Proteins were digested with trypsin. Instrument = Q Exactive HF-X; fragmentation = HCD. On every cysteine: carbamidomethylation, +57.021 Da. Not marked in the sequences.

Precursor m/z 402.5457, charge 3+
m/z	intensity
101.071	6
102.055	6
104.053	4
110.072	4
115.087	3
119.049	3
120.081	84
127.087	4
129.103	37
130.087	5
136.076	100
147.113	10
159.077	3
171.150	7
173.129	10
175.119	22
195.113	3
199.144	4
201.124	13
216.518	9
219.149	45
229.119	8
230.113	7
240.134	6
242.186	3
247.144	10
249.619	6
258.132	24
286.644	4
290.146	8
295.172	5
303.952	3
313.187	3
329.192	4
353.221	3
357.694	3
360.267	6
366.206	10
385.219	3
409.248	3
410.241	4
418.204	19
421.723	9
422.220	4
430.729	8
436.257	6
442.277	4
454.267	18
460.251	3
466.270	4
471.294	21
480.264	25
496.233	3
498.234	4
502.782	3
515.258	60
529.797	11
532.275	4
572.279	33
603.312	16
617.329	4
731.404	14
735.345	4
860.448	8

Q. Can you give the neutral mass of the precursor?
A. 1204.615 Da, found by subtracting 1.00728 from the m/z and multiplying the difference by 3.

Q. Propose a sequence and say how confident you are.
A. KLTQYGPQDR
Probability correct: 0.90
Not ruled out: none found

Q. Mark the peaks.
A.
- 101.071: Q immonium
- 136.076: Y immonium
- 175.119: y1
- 230.113: int(TQ)
- 242.186: b2
- 249.619: y4-NH3 2+
- 258.132: y4 2+
- 286.644: y5 2+
- 290.146: y2
- 418.204: y3
- 454.267: b4-NH3
- 471.294: b4
- 498.234: y4-NH3
- 515.258: y4
- 572.279: y5
- 617.329: b5-NH3
- 735.345: y6
Likely co-fragmented peptide: FVVEKAEQQK, charge 3, m/z 402.56; its peaks: y1 147.113, b2 247.144, y4 532.275, y5 603.312, y6 731.404, y7 860.448